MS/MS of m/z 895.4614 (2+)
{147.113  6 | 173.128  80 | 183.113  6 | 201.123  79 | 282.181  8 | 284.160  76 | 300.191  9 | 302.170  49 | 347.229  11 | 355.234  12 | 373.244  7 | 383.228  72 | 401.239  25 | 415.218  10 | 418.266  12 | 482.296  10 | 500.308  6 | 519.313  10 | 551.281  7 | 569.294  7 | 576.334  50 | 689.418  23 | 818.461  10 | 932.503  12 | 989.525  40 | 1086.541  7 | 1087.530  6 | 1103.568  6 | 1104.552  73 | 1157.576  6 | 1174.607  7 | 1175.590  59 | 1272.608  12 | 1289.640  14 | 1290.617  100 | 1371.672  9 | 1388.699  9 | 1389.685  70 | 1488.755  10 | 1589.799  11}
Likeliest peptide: TVTVVDAN(+0.98)GNEIGTASIK, high, 99%
Chemical formula: C75H128N20O30
Error: -1.3 ppm
Cleavages seen: 15 of 17
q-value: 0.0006
Protein: Putative lipoprotein (PBR_1964, D8DWD4)
Position in protein: 434-451
Measured neutral mass: 1788.908 Da
Order not shown by the fragments: T1-V2, S16-I17
Fragment annotation:
147.113  y1
347.229  y3
418.266  y4
519.313  y5
576.334  y6
689.418  y7
818.461  y8
932.503  y9
989.525  y10
1104.552  y11
1175.590  y12
1290.617  y13
1389.685  y14
1488.755  y15
1589.799  y16
201.123  b2
302.170  b3
401.239  b4
500.308  b5
1086.541  y11-18
1087.530  y11-17
1157.576  y12-18
1272.608  y13-18
1371.672  y14-18
183.113  b2-18
284.160  b3-18
383.228  b4-18
482.296  b5-18
173.128  a2
373.244  a4
282.181  int. VTV-18
300.191  int. VTV
415.218  int. TVVD

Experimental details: The sample under study is from Segatella baroniae B14. Sample details: strain: B14; material: cells; medium: M2-B. Digest: trypsin. The spectra come from Q Exactive HF, and fragmentation was by HCD.